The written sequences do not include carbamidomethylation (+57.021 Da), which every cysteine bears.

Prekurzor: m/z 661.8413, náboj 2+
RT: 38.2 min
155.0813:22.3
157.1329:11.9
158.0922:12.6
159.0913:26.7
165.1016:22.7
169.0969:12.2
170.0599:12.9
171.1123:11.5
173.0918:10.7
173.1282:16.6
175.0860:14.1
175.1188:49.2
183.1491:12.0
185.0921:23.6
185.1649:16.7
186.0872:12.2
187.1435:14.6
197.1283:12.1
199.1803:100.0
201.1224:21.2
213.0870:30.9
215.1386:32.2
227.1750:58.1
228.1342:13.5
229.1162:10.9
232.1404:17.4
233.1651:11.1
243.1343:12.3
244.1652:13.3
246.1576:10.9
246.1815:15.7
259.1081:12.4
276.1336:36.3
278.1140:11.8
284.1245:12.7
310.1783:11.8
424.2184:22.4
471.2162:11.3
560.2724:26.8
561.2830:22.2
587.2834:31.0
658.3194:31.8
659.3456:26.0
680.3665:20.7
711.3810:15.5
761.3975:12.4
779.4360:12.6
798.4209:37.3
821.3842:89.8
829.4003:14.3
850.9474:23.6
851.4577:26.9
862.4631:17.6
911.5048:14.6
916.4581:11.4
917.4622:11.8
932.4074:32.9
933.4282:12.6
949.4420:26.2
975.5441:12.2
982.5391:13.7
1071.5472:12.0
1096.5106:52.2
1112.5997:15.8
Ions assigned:
  310.18 y2
  424.22 y3
  587.28 y4
  658.32 y5
  821.38 y6
  949.44 y7
  1096.51 y8
  227.18 b2
  932.41 y7-NH3
  199.18 a2
Peptide call: LLFQYAYNYK - secure, 99%
Modified residues: none | Theoretical neutral mass: 1321.6707 Da | Intensity explained: 32% | Protein match: Long-chain-fatty-acid--CoA ligase (LOC107819620, A0A1S4CJQ0) | Residues: 342-351 | Neutral mass: 1321.668 Da | Order not fixed by the main ion series: Y9-K10

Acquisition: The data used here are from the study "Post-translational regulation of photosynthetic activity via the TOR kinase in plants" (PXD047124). The sample under study is from Nicotiana benthamiana. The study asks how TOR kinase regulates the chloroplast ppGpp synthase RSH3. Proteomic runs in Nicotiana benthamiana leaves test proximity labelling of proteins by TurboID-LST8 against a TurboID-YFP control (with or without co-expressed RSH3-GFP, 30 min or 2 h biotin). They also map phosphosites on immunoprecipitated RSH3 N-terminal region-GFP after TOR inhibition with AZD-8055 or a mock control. Recorded for this sample: material: leaf; treatment: biotin labelling; time: 2 h; extract: streptavidin enrichment of biotinylated proteins. Proteolysis: trypsin. The measurements used Q Exactive as the mass spectrometer and HCD for fragmentation.